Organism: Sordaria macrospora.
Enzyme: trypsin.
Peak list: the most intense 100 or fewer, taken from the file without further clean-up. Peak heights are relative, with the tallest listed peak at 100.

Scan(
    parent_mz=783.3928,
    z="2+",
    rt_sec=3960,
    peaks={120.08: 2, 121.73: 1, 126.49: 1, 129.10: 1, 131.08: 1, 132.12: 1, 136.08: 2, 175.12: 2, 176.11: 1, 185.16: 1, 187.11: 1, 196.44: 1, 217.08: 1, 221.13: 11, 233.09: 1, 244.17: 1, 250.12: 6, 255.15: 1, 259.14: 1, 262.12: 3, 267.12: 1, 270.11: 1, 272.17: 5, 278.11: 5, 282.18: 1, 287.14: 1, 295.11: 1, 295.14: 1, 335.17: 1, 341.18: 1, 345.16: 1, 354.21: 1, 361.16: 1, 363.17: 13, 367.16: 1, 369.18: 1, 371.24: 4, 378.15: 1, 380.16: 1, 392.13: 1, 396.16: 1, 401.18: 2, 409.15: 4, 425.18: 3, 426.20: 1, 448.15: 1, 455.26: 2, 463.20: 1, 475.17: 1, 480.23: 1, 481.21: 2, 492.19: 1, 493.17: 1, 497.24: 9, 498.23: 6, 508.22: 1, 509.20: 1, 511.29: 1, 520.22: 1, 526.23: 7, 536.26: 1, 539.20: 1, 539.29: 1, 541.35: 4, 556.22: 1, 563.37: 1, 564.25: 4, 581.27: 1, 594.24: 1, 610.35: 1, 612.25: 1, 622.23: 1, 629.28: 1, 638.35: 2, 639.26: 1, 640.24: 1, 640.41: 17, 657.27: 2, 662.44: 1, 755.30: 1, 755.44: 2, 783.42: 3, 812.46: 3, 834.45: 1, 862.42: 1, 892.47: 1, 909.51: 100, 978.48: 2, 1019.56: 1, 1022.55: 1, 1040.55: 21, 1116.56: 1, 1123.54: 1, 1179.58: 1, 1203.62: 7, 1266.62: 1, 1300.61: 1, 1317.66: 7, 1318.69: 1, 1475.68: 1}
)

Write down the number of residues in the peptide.
The peptide has 14 residues.

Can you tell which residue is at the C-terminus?
Arginine, symbol R.

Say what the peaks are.
y1 +R = 175.12, y2 +P = 272.17, y3 +V = 371.24, y5 +GI = 541.35, y6 +V = 640.41, y7 +D = 755.44, y8 +G = 812.46, y9 +P = 909.51, y9++ = 455.26, y10 +M = 1040.55, y11 +Y = 1203.62, y12 +N = 1317.66, b3 +TFN = 363.17, b4 +Y = 526.23, b5 +M = 657.27, y2-NH3 = 255.15, y3-NH3 = 354.21, y10-H2O = 1022.55, b3-H2O = 345.16, b4-H2O = 508.22, b4-NH3 = 509.20, b5-H2O = 639.26, b5-NH3 = 640.24, a2 = 221.13, a3 = 335.17, a4 = 498.23, a5 = 629.28, internal NY-CO = 250.12, internal FN = 262.12, internal PGD = 270.11, internal NY = 278.11, internal PGDV = 369.18, internal NYM = 409.15, internal FNY = 425.18, internal PGDVG = 426.20, internal PGDVGI = 539.29, internal FNYM = 556.22, immonium F = 120.08, immonium Y = 136.08

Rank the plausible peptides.
TFNYMPGDVGIVPR, 99%